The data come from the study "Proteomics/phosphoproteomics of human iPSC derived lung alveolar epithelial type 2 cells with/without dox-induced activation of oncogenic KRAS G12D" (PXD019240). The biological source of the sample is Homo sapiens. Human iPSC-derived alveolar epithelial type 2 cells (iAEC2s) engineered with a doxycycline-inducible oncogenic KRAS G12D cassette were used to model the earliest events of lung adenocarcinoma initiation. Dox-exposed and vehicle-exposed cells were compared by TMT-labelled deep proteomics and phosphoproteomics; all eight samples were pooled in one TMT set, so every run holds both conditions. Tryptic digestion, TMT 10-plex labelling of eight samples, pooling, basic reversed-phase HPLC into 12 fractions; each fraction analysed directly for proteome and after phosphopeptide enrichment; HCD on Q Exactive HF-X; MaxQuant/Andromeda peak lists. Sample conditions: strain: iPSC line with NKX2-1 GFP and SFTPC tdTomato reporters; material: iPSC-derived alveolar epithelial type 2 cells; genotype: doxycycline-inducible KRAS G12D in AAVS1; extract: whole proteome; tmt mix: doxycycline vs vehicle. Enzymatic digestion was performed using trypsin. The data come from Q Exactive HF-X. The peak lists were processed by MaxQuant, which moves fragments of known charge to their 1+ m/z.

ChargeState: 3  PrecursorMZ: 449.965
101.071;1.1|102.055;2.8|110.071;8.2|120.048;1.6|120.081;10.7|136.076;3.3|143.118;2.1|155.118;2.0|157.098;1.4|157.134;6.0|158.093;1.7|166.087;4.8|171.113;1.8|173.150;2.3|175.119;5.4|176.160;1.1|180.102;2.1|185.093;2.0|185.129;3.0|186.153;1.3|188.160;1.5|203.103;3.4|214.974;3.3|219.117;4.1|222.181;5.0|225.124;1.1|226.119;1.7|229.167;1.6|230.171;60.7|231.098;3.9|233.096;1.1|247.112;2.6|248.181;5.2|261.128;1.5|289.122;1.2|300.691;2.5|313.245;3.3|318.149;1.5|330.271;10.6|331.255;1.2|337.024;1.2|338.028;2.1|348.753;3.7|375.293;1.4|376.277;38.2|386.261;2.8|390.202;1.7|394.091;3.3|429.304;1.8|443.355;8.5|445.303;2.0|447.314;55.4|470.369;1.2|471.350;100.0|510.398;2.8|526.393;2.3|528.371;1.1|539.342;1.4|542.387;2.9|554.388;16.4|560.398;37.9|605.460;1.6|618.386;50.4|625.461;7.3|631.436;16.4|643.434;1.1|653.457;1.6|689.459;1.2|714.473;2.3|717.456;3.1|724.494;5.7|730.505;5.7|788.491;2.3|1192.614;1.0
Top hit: K(tmt)LM(ox)VALAK(tmt) (fairly confident, 90%)
Formula: C56[13C]8H116N12[15N]2O14S | Share of listed intensity explained: 78% | Cleavages seen: 6 of 7 | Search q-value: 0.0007 | Measured neutral mass: 1346.873 Da | Order not shown by the fragments: K1-L2
Labelled peaks:
internal VA-CO: 143.118
internal AL-CO: 157.134
internal VA: 171.113
internal AL: 185.129
internal M(ox)V-CO: 219.117
intact tag: 230.171
internal M(ox)V: 247.112
internal LM(ox): 261.128
b(3)-H2O 2+: 300.691
internal M(ox)VA: 318.149
a(1): 330.271
y(1): 376.277
y(2)-H2O: 429.304
a(2): 443.355
y(2): 447.314
b(2): 471.350
y(3)-H2O: 542.387
b(3)-CH4SO: 554.388
y(3): 560.398
b(3): 618.386
y(4): 631.436
b(4)-CH4SO: 653.457
a(4): 689.459
b(4): 717.456
b(5)-CH4SO: 724.494
y(5): 730.505
b(5): 788.491